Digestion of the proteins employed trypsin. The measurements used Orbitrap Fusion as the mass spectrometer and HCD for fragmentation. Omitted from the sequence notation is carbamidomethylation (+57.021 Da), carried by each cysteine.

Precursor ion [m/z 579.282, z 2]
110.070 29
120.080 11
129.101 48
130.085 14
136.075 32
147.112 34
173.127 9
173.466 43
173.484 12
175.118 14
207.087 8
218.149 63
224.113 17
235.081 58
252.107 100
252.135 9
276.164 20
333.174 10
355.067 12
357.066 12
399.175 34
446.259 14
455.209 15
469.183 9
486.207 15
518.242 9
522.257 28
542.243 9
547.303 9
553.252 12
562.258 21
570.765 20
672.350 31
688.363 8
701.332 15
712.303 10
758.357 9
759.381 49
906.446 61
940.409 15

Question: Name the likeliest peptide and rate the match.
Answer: NHFSPELDAK
Assignment confidence: near certain, 99%

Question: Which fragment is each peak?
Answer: 252.107 [b2], 218.149 [y2], 906.446 [y8], 235.081 [b2-17], 759.381 [y7], 129.101 [y1-18], 399.175 [b3], 147.112 [y1], 672.350 [y6], 110.070 [H immonium], 522.257 [y9^2+], 570.765 [precursor-17^2+], 224.113 [a2], 486.207 [b4], 940.409 [b8], 455.209 [internal-PELD], 446.259 [y4], 130.085 [y1-17], 120.080 [F immonium], 333.174 [y3], 712.303 [b6], 469.183 [b4-17]

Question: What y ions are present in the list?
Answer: y1, y2, y3, y4, y6, y7, y8 and y9.